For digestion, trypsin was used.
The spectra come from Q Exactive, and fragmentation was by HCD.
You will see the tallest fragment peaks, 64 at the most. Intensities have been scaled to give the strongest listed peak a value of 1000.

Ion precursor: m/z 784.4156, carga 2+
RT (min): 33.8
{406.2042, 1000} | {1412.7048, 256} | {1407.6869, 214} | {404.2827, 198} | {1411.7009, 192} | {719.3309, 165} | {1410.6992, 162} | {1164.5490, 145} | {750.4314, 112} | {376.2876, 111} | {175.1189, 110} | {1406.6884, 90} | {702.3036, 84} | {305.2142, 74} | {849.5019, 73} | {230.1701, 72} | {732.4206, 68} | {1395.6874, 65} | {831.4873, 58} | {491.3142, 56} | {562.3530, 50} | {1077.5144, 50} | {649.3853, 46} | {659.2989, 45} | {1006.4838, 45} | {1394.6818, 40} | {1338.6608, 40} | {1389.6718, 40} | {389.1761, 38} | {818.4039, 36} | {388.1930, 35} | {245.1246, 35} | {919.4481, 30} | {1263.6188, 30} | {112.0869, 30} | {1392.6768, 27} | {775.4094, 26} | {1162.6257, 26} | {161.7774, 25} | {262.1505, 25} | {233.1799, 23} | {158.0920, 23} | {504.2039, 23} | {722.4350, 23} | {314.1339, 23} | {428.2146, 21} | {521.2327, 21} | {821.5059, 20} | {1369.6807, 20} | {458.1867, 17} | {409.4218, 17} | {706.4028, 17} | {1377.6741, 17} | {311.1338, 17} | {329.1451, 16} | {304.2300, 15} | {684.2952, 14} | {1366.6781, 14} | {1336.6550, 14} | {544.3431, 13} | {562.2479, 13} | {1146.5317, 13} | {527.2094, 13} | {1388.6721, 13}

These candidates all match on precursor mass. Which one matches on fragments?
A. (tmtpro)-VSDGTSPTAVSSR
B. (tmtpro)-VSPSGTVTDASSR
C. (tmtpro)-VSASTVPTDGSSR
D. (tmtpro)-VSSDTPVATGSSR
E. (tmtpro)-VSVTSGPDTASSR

The answer is C.

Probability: 99%
Identified fragments:
112.0869 → R-NH3 immonium
158.0920 → y1-NH3+
175.1189 → y1+
245.1246 → y2-NH3+
262.1505 → y2+
305.2142 → whole tag
314.1339 → internal PTD
376.2876 → a1+
388.1930 → y4-H2O+
389.1761 → y4-NH3+
404.2827 → b1+
406.2042 → y4+
458.1867 → internal PTDGS
491.3142 → b2+
504.2039 → y5-NH3+
521.2327 → y5+
544.3431 → b3-H2O+
562.3530 → b3+
649.3853 → b4+
702.3036 → y7-NH3+
719.3309 → y7+
722.4350 → a5+
732.4206 → b5-H2O+
750.4314 → b5+
775.4094 → prec-H2O++
818.4039 → y8+
821.5059 → a6+
831.4873 → b6-H2O+
849.5019 → b6+
919.4481 → y9+
1006.4838 → y10+
1077.5144 → y11+
1146.5317 → y12-H2O+
1162.6257 → b9+
1164.5490 → y12+